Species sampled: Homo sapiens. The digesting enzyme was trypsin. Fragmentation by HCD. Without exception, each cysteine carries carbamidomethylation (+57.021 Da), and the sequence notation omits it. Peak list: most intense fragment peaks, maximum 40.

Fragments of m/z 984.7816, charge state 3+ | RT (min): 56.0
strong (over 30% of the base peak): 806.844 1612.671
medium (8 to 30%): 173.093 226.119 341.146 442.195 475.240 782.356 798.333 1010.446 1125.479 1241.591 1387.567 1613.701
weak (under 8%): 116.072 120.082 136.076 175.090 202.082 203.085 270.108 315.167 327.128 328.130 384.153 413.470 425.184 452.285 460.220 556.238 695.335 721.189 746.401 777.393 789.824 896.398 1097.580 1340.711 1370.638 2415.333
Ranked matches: {"AMAETFYLSNIVPQDFDNNSGYWNR": "90%"}
PTMs: none
Chemical formula: C132H186N34O42S
Intensity explained: 67%
Bond coverage: 10 of 24
Source protein: Nuclease EXOG, mitochondrial (EXOG, Q9Y2C4)
Residues: 153-177
Organism: Homo sapiens
Neutral mass: 2951.323 Da
Order not shown by the fragments: A1-M2, A3-I11, P13-Q14, D15-F16, G21-Y22, W23-R25
Peak labels: 475.24 (y_3); 695.34 (y_5); 782.36 (y_6); 896.40 (y_7); 1010.45 (y_8); 1125.48 (y_9); 1387.57 (y_11); 1612.67 (y_13); 806.84 (y_13++); 203.09 (b_2); 1241.59 (b_11); 798.33 (y_13-NH3++); 175.09 (a_2); 202.08 (internal SN); 226.12 (internal PQ); 315.17 (internal LSN); 341.15 (internal PQD); 120.08 (imm(F)); 136.08 (imm(Y))